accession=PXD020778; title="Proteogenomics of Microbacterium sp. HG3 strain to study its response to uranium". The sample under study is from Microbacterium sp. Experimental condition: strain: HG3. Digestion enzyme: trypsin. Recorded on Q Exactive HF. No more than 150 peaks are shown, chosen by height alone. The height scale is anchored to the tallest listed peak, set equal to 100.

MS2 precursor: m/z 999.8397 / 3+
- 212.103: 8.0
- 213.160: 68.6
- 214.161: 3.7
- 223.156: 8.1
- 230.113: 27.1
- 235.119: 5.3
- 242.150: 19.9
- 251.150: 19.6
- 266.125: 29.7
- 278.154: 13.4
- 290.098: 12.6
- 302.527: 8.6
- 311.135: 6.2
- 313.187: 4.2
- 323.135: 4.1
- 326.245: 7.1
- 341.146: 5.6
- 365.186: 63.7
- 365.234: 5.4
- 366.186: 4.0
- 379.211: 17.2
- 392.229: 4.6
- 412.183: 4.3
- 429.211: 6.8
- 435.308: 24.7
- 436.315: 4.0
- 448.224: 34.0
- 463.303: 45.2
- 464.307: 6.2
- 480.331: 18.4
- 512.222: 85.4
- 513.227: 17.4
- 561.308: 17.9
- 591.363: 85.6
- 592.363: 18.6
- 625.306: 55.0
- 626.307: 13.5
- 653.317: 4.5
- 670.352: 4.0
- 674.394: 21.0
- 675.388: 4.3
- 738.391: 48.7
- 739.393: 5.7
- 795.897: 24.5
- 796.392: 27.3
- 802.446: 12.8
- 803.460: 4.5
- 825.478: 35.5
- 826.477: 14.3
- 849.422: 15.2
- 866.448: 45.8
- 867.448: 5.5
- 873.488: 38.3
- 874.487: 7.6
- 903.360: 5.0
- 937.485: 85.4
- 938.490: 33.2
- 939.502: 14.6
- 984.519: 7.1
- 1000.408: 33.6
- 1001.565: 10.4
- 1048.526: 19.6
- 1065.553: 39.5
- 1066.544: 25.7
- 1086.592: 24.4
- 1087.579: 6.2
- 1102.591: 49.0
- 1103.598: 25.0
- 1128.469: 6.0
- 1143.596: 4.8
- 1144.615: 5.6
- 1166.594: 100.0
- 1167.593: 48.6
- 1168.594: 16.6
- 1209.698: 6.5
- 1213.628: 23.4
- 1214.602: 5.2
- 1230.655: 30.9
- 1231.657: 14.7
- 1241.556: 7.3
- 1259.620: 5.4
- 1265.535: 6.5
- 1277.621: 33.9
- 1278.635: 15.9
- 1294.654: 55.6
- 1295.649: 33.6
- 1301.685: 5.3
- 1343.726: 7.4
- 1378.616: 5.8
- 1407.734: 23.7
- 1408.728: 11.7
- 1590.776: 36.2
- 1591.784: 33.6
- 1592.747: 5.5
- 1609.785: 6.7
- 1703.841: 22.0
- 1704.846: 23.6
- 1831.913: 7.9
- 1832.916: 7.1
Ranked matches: {"VLLHQPHGGFGGTSSDIQTQAQLIM[+15.9949]SMK": "almost certain"}
Precursor mass error: +4.2 ppm | Matched intensity: 87% | Bonds covered: 20 of 27 | Protein match: ATP-dependent Clp protease proteolytic subunit (NMQ05_07515, A0ACD4B9Y4) | Neutral mass: 2996.497 Da
Peak identities:
- 278.154: y2
- 365.186: y3
- 512.222: y4
- 625.306: y5
- 738.391: y6
- 866.448: y7
- 937.485: y8
- 1065.553: y9
- 1166.594: y10
- 1294.654: y11
- 1407.734: y12
- 1609.785: y14
- 213.160: b2
- 326.245: b3
- 463.303: b4
- 591.363: b5
- 825.478: b7
- 1086.592: b10
- 1143.596: b11
- 1301.685: b13
- 1590.776: b16
- 795.897: b16 2+
- 1703.841: b17
- 1831.913: b18
- 448.224: y4-CH4SO
- 561.308: y5-CH4SO
- 674.394: y6-CH4SO
- 802.446: y7-CH4SO
- 849.422: y7-NH3
- 873.488: y8-CH4SO
- 1048.526: y9-NH3
- 1102.591: y10-CH4SO
- 1230.655: y11-CH4SO
- 1277.621: y11-NH3
- 796.392: y14-H2O 2+
- 435.308: a4
- 212.103: internal-QT-H2O
- 223.156: internal-LH-CO
- 230.113: internal-QT
- 235.119: internal-PH
- 242.150: internal-IQ
- 251.150: internal-LH
- 266.125: internal-HQ
- 290.098: internal-SSD
- 313.187: internal-AQL
- 379.211: internal-LHQ
- 429.211: internal-QTQA
- 366.186: y3 isotope
- 436.315: a4 isotope
- 464.307: b4 isotope
- 513.227: y4 isotope
- 592.363: b5 isotope
- 626.307: y5 isotope
- 739.393: y6 isotope
- 826.477: b7 isotope
- 867.448: y7 isotope
- 874.487: y8-CH4SO isotope
- 938.490: y8 isotope
- 1103.598: y10-CH4SO isotope
- 1167.593: y10 isotope
- 1168.594: y10 2nd isotope
- 1231.657: y11-CH4SO isotope
- 1278.635: y11-NH3 isotope
- 1295.649: y11 isotope
- 1408.728: y12 isotope
- 1591.784: b16 isotope
- 1704.846: b17 isotope
- 1832.916: b18 isotope